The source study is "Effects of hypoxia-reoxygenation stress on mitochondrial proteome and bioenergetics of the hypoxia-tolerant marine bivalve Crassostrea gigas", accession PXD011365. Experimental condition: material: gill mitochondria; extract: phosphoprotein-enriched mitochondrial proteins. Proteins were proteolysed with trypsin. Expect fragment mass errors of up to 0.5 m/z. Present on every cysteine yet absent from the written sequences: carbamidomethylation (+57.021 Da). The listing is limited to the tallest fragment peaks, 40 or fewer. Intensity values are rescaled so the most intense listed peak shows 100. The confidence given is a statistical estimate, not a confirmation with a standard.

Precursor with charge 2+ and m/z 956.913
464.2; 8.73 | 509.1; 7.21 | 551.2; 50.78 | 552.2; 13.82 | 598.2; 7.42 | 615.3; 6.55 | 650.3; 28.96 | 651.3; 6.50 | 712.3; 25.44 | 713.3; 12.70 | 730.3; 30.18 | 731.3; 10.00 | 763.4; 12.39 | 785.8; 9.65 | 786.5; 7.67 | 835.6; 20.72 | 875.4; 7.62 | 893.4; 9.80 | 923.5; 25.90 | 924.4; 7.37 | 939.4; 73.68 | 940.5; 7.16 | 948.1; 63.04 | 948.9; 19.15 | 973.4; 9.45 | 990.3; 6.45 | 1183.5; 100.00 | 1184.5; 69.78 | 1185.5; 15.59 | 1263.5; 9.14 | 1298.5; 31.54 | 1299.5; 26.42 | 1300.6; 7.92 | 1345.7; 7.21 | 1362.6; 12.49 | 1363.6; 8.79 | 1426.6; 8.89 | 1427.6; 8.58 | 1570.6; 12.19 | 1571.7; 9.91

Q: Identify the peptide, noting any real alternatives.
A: QDVGSGADPYCIVSCER 0.99

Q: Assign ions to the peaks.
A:
y9: 1183.5
y9 M+1: 1184.5
parent-H2O 2+: 948.1
y4: 551.2
y10: 1298.5
b8: 730.3
y5: 650.3
y10 M+1: 1299.5
y7: 923.5
b8-H2O: 712.3
y15 2+: 835.6
y4 M+1: 552.2
b13: 1362.6
y6: 763.4
y14: 1570.6
b8 M+1: 731.3
y14 M+1: 1571.7
y14 2+: 785.8
b10-NH3: 973.4
b12: 1263.5
y12: 1426.6
b13 M+1: 1363.6
y3: 464.2
y12 M+1: 1427.6
b7-NH3: 598.2
y7 M+1: 924.4
b13-NH3: 1345.7
b7: 615.3
y5 M+1: 651.3
b10: 990.3

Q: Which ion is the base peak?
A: You are looking at y9 at m/z 1183.5, which corresponds to the last 9 residues (PYCIVSCER), charge 1+.

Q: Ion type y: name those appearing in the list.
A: y3, y4, y5, y6, y7, y9, y10, y12, y14 and y15.